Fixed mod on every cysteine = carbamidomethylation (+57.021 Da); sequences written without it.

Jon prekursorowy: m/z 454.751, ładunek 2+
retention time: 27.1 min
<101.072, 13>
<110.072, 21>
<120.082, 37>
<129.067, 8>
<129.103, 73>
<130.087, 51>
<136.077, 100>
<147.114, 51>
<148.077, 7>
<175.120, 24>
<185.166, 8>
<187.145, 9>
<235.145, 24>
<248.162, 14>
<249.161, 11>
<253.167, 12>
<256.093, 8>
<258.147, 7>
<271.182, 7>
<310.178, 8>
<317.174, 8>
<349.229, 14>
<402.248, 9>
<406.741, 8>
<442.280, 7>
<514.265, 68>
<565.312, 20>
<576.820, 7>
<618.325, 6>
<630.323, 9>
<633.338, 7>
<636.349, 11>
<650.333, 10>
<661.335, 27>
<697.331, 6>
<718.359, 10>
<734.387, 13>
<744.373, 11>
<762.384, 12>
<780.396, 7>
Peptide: LREDFTK (confidence 0.85)
Formula: C40H65N11O13; Monoisotopic mass: 907.4763 Da; Share of listed intensity explained: 49%; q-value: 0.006; Neutral mass: 907.487 Da; Residues the ladder does not order: L1-D4
Fragment matches:
120.08: imm(F)
129.10: y1-H2O
130.09: y1-NH3
147.11: y1
248.16: y2
253.17: b2-NH3
514.27: b4
633.34: a5
661.34: b5
734.39: a6
744.37: b6-H2O
762.38: b6

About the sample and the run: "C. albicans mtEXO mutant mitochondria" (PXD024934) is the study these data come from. The sample was obtained from Candida albicans. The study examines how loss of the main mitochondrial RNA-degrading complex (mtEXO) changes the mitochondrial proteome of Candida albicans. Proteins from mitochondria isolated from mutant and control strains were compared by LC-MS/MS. Sample details: material: isolated mitochondria; extract: FASP trypsin digest. The digest was prepared with trypsin. Measured on LTQ Orbitrap Elite (HCD).